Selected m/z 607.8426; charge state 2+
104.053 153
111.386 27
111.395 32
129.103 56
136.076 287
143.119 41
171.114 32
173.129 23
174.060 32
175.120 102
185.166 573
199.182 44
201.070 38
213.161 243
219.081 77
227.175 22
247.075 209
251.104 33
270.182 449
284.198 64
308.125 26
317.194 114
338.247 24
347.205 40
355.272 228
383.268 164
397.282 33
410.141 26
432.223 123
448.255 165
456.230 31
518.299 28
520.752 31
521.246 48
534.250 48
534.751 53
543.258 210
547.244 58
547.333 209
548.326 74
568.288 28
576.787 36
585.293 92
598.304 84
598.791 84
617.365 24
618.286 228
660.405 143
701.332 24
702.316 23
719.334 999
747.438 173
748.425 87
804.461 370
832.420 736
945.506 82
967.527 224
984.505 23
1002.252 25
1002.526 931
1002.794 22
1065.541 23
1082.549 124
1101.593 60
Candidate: LVGLITADDAAR
Confidence: 99%
Modified residues: none | Molecular formula: C52H91N15O18 | Mass error: +3.3 ppm | Cleavages seen: 10 of 11 | From protein: Glycine/betaine/L-proline ABC transporter, ATP binding protein (DVU_2299, Q729Q1) | Neutral mass: 1213.671 Da | Stretches of unproven order: none
What each peak is:
104.053 153 ?
111.386 27 ?
111.395 32 ?
129.103 56 ?
136.076 287 ?
143.119 41 int. GL-28
171.114 32 int. GL
173.129 23 ?
174.060 32 ?
175.120 102 y(1)
185.166 573 a(2)
199.182 44 int. LI-28
201.070 38 ?
213.161 243 b(2)
219.081 77 ?
227.175 22 int. LI
247.075 209 ?
251.104 33 ?
270.182 449 b(3)
284.198 64 int. GLI
308.125 26 ?
317.194 114 y(3)
338.247 24 ?
347.205 40 ?
355.272 228 a(4)
383.268 164 b(4)
397.282 33 ?
410.141 26 ?
432.223 123 y(4)
448.255 165 ?
456.230 31 ?
518.299 28 ?
520.752 31 ?
521.246 48 ?
534.250 48 ?
534.751 53 ?
543.258 210 ?
547.244 58 y(5)
547.333 209 ?
548.326 74 ?
568.288 28 ?
576.787 36 ?
585.293 92 ?
598.304 84 ?
598.791 84 ?
617.365 24 ?
618.286 228 y(6)
660.405 143 ?
701.332 24 ?
702.316 23 ?
719.334 999 y(7)
747.438 173 ?
748.425 87 ?
804.461 370 ?
832.420 736 y(8)
945.506 82 y(9)
967.527 224 ?
984.505 23 ?
1002.252 25 ?
1002.526 931 y(10)
1002.794 22 ?
1065.541 23 ?
1082.549 124 ?
1101.593 60 y(11)
Probably co-isolated: MDYGSLVTTAR [z=2] - b(2) 247.075, y(3) 347.205, b(3) 410.141, y(4) 448.255, y(6) 660.405, y(7) 747.438, y(8) 804.461, y(9) 967.527, y(10) 1082.549

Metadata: The study's record names Nitratidesulfovibrio vulgaris str. Hildenborough and Methanococcus maripaludis S2. Experimental condition: material: whole cells; medium: CCMA medium, anaerobic, 37 °C; time: stationary phase. Protein cleavage by trypsin. Instrument = Orbitrap Exploris 480; fragmentation = HCD.